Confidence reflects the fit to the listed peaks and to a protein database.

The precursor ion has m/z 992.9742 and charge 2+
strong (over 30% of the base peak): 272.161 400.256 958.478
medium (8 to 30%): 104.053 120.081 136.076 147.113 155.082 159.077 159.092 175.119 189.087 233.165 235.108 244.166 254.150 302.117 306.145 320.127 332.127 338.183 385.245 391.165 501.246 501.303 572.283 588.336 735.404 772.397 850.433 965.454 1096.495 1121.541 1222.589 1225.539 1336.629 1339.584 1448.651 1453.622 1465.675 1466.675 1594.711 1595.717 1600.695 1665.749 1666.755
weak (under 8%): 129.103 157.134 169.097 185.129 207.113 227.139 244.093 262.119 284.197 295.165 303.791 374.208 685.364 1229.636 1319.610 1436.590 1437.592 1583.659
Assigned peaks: 147.113: y1+ | 400.256: y4+ | 501.303: y5+ | 588.336: y6+ | 735.404: y7+ | 850.433: y8+ | 965.454: y9+ | 1096.495: y10+ | 1225.539: y11+ | 1339.584: y12+ | 1453.622: y13+ | 1600.695: y14+ | 159.077: b2+ | 272.161: b3+ | 385.245: b4+ | 129.103: y1-H2O+ | 1436.590: y13-NH3+ | 1583.659: y14-NH3+ | 254.150: b3-H2O+ | 244.166: a3+ | 155.082: internal PG | 189.087: internal ST | 207.113: internal FS-CO | 235.108: internal FS | 244.093: internal NE | 262.119: internal FN | 284.197: internal GII | 104.053: immonium M | 120.081: immonium F | 1437.592: y13-NH3+ 13C
Putative IDs:
#1 TGIIFNNEMDDFSTPGVK (99%)
Modifications: none; Elemental formula: C87H133N21O30S; Monoisotopic mass: 1983.9248 Da; Error: +4.6 ppm; Intensity explained: 55%; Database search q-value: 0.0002

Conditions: The sample under study is from Actinia fragacea. Sample details: extract: SDT buffer protein extract, trypsin digest. Digestion protease: trypsin. Note that the data were acquired on Q Exactive HF with HCD fragmentation.